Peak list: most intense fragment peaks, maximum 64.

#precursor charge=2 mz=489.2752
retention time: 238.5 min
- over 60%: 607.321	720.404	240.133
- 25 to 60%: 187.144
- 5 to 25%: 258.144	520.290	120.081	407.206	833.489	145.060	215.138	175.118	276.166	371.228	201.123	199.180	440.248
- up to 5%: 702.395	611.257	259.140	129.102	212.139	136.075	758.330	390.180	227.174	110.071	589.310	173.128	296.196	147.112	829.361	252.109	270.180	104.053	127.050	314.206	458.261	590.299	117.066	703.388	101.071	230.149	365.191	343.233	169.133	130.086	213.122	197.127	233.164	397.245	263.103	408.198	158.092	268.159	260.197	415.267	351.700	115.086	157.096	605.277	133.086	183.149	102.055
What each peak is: y1 175.118, y2 276.166, y3 407.206, y4 520.290, y5 607.321, y6 720.404, y7 833.489, b1 145.060, b2 258.144, b3 371.228, b4 458.261, y1-17 158.092, y2-17 259.140, y3-17 390.180, y5-18 589.310, y5-17 590.299, y6-18^2 351.700, b2-18 240.133, b4-18 440.248, a1 117.066, a2 230.149, a3 343.233, int(LS-28) 173.128, int(IL-28) 199.180, int(LS) 201.123, int(IL) 227.174, int(ILS-18) 296.196, int(ILS) 314.206, immonium M 104.053
Assignment: (carb)-TILSLMTR, 99%
Chemical formula: C41H76N12O13S | Monoisotopic mass: 976.5376 Da | Mass error: -1.7 ppm | Intensity explained: 76% | Cleavages seen: 7 of 7 | Protein: ATP-citrate synthase (ACLY, P53396) | Precursor neutral mass: 976.536 Da | Order taken from the database: none

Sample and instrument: Sample from Homo sapiens. Recorded for this sample: material: cell line; strain: 59M. Peptides were produced with trypsin as the protease. Frag. method: HCD.